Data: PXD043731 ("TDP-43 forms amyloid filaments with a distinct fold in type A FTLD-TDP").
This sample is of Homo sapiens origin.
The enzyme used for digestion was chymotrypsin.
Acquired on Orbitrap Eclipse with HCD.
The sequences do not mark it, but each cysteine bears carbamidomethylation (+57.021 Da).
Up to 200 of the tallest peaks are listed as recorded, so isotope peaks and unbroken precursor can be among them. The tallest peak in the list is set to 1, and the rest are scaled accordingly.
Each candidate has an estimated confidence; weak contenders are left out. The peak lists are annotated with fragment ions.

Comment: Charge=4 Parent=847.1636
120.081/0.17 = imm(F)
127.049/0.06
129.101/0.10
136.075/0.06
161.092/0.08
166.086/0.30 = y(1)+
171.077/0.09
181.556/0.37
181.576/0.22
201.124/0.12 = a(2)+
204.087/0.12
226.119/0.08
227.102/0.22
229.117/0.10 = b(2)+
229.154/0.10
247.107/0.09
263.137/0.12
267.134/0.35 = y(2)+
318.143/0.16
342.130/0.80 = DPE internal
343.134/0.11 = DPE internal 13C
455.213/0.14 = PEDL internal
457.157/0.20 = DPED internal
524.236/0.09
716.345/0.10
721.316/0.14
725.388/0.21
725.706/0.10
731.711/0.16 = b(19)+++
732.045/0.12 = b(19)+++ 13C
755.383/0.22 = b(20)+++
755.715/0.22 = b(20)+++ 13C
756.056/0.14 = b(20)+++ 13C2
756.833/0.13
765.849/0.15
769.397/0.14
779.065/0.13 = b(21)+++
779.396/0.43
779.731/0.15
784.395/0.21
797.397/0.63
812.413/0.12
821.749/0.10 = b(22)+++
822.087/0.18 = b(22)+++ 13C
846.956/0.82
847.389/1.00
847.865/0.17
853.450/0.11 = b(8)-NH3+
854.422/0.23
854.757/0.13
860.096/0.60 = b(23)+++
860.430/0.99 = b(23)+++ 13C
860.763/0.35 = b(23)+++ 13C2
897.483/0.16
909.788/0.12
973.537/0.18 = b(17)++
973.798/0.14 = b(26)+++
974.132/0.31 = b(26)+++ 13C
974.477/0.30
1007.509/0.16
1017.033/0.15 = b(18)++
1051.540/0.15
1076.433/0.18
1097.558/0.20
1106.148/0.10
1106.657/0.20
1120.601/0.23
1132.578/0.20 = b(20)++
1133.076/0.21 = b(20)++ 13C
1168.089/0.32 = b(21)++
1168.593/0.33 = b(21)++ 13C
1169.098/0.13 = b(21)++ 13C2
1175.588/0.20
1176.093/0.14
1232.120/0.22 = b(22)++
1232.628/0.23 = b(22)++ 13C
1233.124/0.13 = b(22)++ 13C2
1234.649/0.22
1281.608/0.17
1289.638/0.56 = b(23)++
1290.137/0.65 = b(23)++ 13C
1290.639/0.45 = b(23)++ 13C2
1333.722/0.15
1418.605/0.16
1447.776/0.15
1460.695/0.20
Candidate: IDATNKNIIAEHEIRNISCAAQDPEDLSTF (prob. 90%)
Chemical formula: C143H229N41O52S
Calculated mass: 3384.6256 Da
Precursor mass error: -0.1 ppm
Matched intensity: 50%
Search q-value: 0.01
Protein match: Ankyrin repeat and sterile alpha motif domain-containing protein 1B (ANKS1B, Q7Z6G8)
Protein positions: 1117-1146
Measured neutral mass: 3384.625 Da
Order not shown by the fragments: I1-D2, A3-I17, P24-D26, L27-S28